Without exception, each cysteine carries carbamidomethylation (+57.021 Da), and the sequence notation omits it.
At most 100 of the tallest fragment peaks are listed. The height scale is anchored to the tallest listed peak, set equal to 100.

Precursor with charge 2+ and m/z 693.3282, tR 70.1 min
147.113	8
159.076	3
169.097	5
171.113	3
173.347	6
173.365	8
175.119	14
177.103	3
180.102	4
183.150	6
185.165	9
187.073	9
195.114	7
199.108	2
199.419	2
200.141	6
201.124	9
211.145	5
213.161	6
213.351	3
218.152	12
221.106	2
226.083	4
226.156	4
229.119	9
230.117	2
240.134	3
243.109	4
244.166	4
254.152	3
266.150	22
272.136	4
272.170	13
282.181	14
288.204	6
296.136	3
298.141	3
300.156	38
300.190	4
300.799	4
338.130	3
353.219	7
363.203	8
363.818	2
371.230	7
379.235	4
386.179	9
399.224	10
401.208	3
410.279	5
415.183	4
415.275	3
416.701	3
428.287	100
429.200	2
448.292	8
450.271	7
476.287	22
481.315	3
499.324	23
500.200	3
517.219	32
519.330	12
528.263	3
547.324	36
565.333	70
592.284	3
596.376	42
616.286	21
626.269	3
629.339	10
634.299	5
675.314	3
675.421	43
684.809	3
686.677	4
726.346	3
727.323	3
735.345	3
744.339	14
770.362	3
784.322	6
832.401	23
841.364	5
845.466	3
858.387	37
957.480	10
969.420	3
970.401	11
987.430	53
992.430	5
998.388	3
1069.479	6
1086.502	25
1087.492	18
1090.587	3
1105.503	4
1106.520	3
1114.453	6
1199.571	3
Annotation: 175.119 (y1+), 386.179 (y3+), 517.219 (y4+), 616.286 (y5+), 744.339 (y6+), 858.387 (y7+), 987.430 (y8+), 1086.502 (y9+), 1199.571 (y10+), 187.073 (b2+), 300.156 (b3+), 399.224 (b4+), 528.263 (b5+), 770.362 (b7+), 272.136 (y2-NH3+), 500.200 (y4-NH3+), 726.346 (y6-H2O+), 727.323 (y6-NH3+), 841.364 (y7-NH3+), 969.420 (y8-H2O+), 970.401 (y8-NH3+), 1069.479 (y9-NH3+), 159.076 (a2+), 371.230 (a4+), 684.809 (prec-NH3++)
ID: ADIVENQVMD(-18.01)NR
Probability correct: 90%
Other contenders: nothing close
Modified residues: dehydration on D10; Explained intensity: 31%; Cleavages seen: 9 of 11; Neutral mass: 1384.642 Da; Order taken from the database: A1-D2, D10-N11

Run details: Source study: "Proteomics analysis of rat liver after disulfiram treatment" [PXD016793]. Derived from Rattus norvegicus. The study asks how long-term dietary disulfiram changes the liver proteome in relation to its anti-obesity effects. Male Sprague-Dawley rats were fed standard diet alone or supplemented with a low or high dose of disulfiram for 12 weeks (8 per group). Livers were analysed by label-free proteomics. Sample details: strain: Sprague-Dawley; material: liver; treatment: disulfiram; dose: 100 mg/kg body weight; medium: standard diet; time: 12 weeks. Digestion protease: trypsin. Precursors were fragmented using HCD; instrument: Q Exactive.